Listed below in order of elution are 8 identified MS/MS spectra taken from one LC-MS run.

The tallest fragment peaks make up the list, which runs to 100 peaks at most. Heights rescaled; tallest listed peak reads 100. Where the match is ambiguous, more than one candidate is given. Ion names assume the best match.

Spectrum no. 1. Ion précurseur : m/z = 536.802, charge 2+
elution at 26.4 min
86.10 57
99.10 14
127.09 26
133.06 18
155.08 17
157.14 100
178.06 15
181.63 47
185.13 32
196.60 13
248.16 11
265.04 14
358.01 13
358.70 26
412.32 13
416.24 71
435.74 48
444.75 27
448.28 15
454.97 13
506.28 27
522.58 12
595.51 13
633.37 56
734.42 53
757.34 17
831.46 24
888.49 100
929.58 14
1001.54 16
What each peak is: {"248.16": "y2", "448.28": "y4", "633.37": "y6", "734.42": "y7", "831.46": "y8", "416.24": "y8++", "888.49": "y9", "444.75": "y9++", "185.13": "b2", "358.70": "y7-H2O++", "435.74": "y9-H2O++", "157.14": "a2", "127.09": "internal GP-CO", "155.08": "internal GP", "86.10": "Imm-L/I"}
Proposed peptides:
- ALGPTGQTVTK | 99%
Modifications: none | Specificity: one end was not made by the enzyme | Order taken from the database: A1-L2, G6-Q7, T8-V9, T10-K11

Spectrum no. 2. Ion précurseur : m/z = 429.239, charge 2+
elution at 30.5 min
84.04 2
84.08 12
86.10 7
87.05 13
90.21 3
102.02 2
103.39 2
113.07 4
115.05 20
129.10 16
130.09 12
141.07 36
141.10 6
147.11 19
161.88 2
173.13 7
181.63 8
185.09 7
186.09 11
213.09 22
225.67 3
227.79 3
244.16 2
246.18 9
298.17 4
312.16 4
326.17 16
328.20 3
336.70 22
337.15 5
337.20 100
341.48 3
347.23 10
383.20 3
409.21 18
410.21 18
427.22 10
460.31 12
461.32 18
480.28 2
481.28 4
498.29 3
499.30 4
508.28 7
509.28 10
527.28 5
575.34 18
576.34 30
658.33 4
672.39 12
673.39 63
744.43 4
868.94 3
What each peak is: {"147.11": "y1", "246.18": "y2", "347.23": "y3", "460.31": "y4", "575.34": "y5", "672.39": "y6", "336.70": "y6++", "115.05": "b2", "186.09": "b3", "129.10": "y1-H2O", "130.09": "y1-NH3", "87.05": "a2", "326.17": "internal PDL", "427.22": "internal PDLT", "84.08": "Imm-K-NH3", "86.10": "Imm-L/I"}
Proposed peptides:
- GGAPDLTVK | 99%
Modifications: none | Specificity: one end was not made by the enzyme | Order taken from the database: none

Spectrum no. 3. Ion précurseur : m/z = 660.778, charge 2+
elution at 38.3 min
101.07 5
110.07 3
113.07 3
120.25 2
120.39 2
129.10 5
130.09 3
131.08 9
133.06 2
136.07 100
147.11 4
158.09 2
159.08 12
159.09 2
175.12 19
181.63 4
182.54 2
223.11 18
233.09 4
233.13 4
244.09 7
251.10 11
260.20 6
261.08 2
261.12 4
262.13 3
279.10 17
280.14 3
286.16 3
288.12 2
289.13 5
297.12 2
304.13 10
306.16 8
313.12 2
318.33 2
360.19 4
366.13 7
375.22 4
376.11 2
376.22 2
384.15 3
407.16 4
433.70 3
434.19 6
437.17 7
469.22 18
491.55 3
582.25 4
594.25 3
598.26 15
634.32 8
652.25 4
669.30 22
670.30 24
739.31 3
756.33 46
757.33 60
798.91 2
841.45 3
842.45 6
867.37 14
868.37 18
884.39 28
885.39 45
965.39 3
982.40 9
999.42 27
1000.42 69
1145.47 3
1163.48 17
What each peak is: {"175.12": "y1", "306.16": "y2", "469.22": "y3", "598.26": "y4", "669.30": "y5", "756.33": "y6", "884.39": "y7", "999.42": "y8", "159.08": "b2", "437.17": "b4", "652.25": "b6", "158.09": "y1-NH3", "289.13": "y2-NH3", "867.37": "y7-NH3", "304.13": "b3-H2O", "131.08": "a2", "223.11": "internal SY-CO", "233.09": "internal SY-H2O", "244.09": "internal DQ", "251.10": "internal SY", "279.10": "internal YD", "366.13": "internal SYD", "407.16": "internal YDQ", "101.07": "Imm-Q", "136.07": "Imm-Y"}
Proposed peptides:
- ASYDQSAEYMR | 99%
Modifications: none | Specificity: one end was not made by the enzyme | Order taken from the database: A1-S2

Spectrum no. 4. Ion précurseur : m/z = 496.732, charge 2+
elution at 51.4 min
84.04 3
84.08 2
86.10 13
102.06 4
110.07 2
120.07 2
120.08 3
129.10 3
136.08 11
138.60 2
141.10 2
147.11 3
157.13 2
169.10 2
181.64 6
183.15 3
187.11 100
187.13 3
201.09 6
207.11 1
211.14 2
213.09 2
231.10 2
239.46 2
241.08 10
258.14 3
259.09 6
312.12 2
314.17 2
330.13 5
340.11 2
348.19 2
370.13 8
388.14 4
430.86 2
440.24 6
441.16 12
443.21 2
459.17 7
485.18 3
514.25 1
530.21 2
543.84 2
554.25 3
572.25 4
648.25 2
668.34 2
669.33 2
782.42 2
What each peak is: {"187.11": "y2", "258.14": "y3", "259.09": "b2", "388.14": "b3", "459.17": "b4", "572.25": "b5", "169.10": "y2-H2O", "241.08": "b2-H2O", "370.13": "b3-H2O", "441.16": "b4-H2O", "554.25": "b5-H2O", "102.06": "a1", "231.10": "a2", "201.09": "internal EA", "312.12": "internal EEA-H2O", "314.17": "internal EAI", "330.13": "internal EEA", "348.19": "internal AIY", "443.21": "internal EEAI", "84.04": "Imm-E-H2O", "86.10": "Imm-L/I", "136.08": "Imm-Y"}
Proposed peptides:
- EEEAIYAPA | 99%
Modifications: none | Specificity: one end was not made by the enzyme | Order taken from the database: P8-A9

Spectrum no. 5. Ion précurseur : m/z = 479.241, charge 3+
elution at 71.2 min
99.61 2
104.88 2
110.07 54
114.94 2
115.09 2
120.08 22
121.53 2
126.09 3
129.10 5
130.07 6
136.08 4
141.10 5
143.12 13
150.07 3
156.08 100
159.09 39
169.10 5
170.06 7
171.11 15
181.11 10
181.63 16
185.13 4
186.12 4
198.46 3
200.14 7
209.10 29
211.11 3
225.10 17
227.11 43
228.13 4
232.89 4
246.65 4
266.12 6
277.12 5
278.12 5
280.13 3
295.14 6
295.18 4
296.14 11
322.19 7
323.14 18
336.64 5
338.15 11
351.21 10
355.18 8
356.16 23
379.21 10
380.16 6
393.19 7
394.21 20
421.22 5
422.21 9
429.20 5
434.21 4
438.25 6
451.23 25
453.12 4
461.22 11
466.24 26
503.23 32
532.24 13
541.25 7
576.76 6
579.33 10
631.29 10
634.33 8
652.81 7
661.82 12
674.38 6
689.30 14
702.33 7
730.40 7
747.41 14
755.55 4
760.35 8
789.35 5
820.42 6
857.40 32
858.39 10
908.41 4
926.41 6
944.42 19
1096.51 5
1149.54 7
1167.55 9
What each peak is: {"156.08": "y1", "227.11": "y2", "356.16": "y3", "503.23": "y4", "689.30": "y5", "760.35": "y6", "857.40": "y7", "429.20": "y7++", "944.42": "y8", "541.25": "y9++", "576.76": "y10++", "661.82": "y12++", "171.11": "b2", "246.65": "b5++", "579.33": "b6", "747.41": "b8", "209.10": "y2-H2O", "338.15": "y3-H2O", "926.41": "y8-H2O", "532.24": "y9-H2O++", "652.81": "y12-H2O++", "143.12": "a2", "141.10": "internal PA-CO", "169.10": "internal PA", "185.13": "internal IA", "225.10": "internal HS", "277.12": "internal FE", "278.12": "internal AHS-H2O", "296.14": "internal AHS", "322.19": "internal IAH", "355.18": "internal PAW", "379.21": "internal GIAH", "393.19": "internal AHSP", "631.29": "internal PAWFE", "702.33": "internal PAWFEA", "110.07": "Imm-H", "120.08": "Imm-F", "159.09": "Imm-W"}
Proposed peptides:
- IGIAHSPAWFEAH | 99%
Modifications: none | Specificity: one end was not made by the enzyme | Order taken from the database: none

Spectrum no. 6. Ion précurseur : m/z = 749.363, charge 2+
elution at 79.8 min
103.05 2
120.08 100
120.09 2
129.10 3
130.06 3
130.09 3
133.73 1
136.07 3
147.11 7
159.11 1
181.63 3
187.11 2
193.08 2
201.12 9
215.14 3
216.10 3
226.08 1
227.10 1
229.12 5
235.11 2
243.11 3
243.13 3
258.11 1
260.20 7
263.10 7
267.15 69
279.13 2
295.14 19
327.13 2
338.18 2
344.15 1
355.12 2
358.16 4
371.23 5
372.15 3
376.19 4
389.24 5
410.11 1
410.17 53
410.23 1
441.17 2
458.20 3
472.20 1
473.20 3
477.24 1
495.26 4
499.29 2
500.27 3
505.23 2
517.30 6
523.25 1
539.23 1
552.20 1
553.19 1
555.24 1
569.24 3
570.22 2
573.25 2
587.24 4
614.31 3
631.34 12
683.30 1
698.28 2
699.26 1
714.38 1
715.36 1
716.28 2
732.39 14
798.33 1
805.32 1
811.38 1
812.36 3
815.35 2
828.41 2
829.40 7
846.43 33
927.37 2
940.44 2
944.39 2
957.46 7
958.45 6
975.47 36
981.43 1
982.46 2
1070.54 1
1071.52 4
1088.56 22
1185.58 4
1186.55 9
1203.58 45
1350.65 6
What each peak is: {"147.11": "y1", "260.20": "y2", "389.24": "y3", "517.30": "y4", "631.34": "y5", "732.39": "y6", "846.43": "y7", "975.47": "y8", "1088.56": "y9", "1203.58": "y10", "1350.65": "y11", "295.14": "b2", "410.17": "b3", "523.25": "b4", "981.43": "b8", "129.10": "y1-H2O", "130.09": "y1-NH3", "371.23": "y3-H2O", "499.29": "y4-H2O", "500.27": "y4-NH3", "614.31": "y5-NH3", "714.38": "y6-H2O", "715.36": "y6-NH3", "828.41": "y7-H2O", "829.40": "y7-NH3", "957.46": "y8-H2O", "958.45": "y8-NH3", "1070.54": "y9-H2O", "1071.52": "y9-NH3", "1185.58": "y10-H2O", "1186.55": "y10-NH3", "267.15": "a2", "495.26": "a4", "201.12": "internal DL-CO", "215.14": "internal LE-CO", "216.10": "internal NT", "229.12": "internal DL", "235.11": "internal FD-CO", "243.11": "internal NQ", "243.13": "internal LE", "258.11": "internal QE", "263.10": "internal FD", "344.15": "internal TNQ", "358.16": "internal DLE", "372.15": "internal NQE", "376.19": "internal FDL", "458.20": "internal NTNQ", "472.20": "internal DLEN", "473.20": "internal TNQE", "505.23": "internal FDLE", "120.08": "Imm-F"}
Proposed peptides:
- FFDLENTNQELK | 99%
Modifications: none | Specificity: one end was not made by the enzyme | Order taken from the database: none

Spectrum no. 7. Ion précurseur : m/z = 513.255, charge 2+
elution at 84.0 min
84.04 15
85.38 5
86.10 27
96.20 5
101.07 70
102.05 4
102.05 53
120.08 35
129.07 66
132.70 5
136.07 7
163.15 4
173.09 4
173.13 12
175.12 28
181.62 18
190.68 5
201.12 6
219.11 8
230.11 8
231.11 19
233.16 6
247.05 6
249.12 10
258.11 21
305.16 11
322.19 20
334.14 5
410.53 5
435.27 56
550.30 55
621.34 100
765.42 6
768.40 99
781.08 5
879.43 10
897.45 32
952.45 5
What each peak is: {"175.12": "y1", "322.19": "y2", "435.27": "y3", "550.30": "y4", "621.34": "y5", "768.40": "y6", "897.45": "y7", "129.07": "b2", "258.11": "b3", "305.16": "y2-NH3", "879.43": "y7-H2O", "101.07": "a2", "230.11": "a3", "219.11": "internal FA", "334.14": "internal FAD", "84.04": "Imm-E-H2O", "86.10": "Imm-L/I", "102.05": "Imm-E", "120.08": "Imm-F"}
Proposed peptides:
- GAEFADIFR | 99%
Modifications: none | Specificity: one end was not made by the enzyme | Order taken from the database: G1-A2

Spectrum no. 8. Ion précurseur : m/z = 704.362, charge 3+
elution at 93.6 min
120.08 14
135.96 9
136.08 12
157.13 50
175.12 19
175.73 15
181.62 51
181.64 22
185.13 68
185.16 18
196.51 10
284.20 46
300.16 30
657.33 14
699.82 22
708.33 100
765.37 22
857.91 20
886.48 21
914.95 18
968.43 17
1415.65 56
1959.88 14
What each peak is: {"175.12": "y1", "968.43": "y8", "1415.65": "y12", "708.33": "y12++", "857.91": "y15++", "185.13": "b2", "284.20": "b3", "699.82": "y12-NH3++", "157.13": "a2", "300.16": "internal LDA", "120.08": "Imm-F"}
Proposed peptides:
- ALVLDAIPVNHSVEEFSDR | 90%
Modifications: none | Specificity: one end was not made by the enzyme | Order taken from the database: A1-L2, D5-I7, P8-H11, S12-D18

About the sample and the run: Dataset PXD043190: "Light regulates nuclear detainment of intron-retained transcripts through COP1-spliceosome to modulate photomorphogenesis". Species: Arabidopsis thaliana. Conditions of this sample: genotype: DCS2 overexpression (YFP tag); treatment: immunoprecipitation bait DCS2 (YFP tag). Digestion: trypsin. Data were collected with HCD fragmentation on Orbitrap Fusion.